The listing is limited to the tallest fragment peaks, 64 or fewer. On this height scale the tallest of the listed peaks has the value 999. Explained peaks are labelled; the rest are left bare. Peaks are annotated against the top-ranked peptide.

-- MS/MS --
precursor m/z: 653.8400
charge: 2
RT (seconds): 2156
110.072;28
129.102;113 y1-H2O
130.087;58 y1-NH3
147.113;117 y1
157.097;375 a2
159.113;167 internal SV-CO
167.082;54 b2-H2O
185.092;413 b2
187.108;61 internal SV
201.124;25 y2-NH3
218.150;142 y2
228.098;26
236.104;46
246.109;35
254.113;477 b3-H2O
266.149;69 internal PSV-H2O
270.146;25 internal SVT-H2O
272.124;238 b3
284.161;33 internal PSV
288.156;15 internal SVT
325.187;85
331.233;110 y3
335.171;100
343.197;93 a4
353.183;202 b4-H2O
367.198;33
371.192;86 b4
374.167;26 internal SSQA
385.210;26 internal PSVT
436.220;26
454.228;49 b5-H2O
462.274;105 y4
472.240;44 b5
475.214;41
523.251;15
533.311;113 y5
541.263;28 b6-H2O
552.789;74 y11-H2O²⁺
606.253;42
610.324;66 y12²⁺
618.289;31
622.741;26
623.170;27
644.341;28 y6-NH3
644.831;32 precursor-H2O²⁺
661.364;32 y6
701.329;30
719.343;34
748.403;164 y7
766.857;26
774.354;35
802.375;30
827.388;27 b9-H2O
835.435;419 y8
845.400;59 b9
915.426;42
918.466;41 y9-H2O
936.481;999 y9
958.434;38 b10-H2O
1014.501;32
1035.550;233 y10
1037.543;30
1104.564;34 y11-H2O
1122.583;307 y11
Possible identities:
1. SPSVTSSQAMLAK - 99%
Modified residues: none; Calculated mass: 1305.6599 Da; Precursor mass error: +4.3 ppm; Backbone bonds with an ion: 12 of 12; Protein match: Zinc finger protein 280D (ZNF280D, Q6N043); Location: 211-223; Measured neutral mass: 1305.665 Da; Stretches of unproven order: none

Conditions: Taxon: Homo sapiens. Experimental condition: strain: U2OS; treatment: hydroxyurea; time: 24 h; extract: His10-SUMO-2 conjugate purification (denaturing). The protease used was trypsin. The spectra were recorded with HCD fragmentation.